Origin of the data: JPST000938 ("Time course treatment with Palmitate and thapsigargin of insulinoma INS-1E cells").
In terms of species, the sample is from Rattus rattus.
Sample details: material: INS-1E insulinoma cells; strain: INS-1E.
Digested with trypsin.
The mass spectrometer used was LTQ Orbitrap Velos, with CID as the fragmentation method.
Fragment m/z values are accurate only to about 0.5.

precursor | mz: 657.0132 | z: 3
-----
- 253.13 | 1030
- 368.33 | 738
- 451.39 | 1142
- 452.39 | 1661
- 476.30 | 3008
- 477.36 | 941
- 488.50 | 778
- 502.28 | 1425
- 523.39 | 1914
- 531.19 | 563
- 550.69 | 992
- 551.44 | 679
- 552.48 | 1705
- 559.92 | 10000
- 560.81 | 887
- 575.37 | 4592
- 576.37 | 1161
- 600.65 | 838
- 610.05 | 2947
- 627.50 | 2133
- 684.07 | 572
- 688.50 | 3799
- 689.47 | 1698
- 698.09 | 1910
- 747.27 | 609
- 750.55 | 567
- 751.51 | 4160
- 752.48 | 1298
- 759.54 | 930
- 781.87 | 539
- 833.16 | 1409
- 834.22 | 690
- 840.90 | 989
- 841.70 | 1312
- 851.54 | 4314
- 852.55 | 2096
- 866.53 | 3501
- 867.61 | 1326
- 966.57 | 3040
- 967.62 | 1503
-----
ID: [iTRAQ8plex]-FAIDDHDYLVSLTR, high
Formula: C82[13C]7H137N22[15N]O27
Theoretical neutral mass: 1968.0259 Da
Error: -4.1 ppm
Matched intensity: 80%
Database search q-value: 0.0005
Order taken from the database: I3-D4, S11-R14
Peak identities:
- b1+, 452.39
- y4+, 476.30
- y4+ 13C, 477.36
- b6++, 502.28
- b2+, 523.39
- y9++, 552.48
- b7++, 559.92
- y5+, 575.37
- y5+ 13C, 576.37
- y10++, 610.05
- y6+, 688.50
- y6+ 13C, 689.47
- b9++, 698.09
- b10++, 747.27
- y13-H2O++, 750.55
- b4+, 751.51
- b4+ 13C, 752.48
- y13++, 759.54
- b11-H2O++, 781.87
- y7+, 851.54
- y7+ 13C, 852.55
- b5+, 866.53
- b5+ 13C, 867.61
- y8+, 966.57
- y8+ 13C, 967.62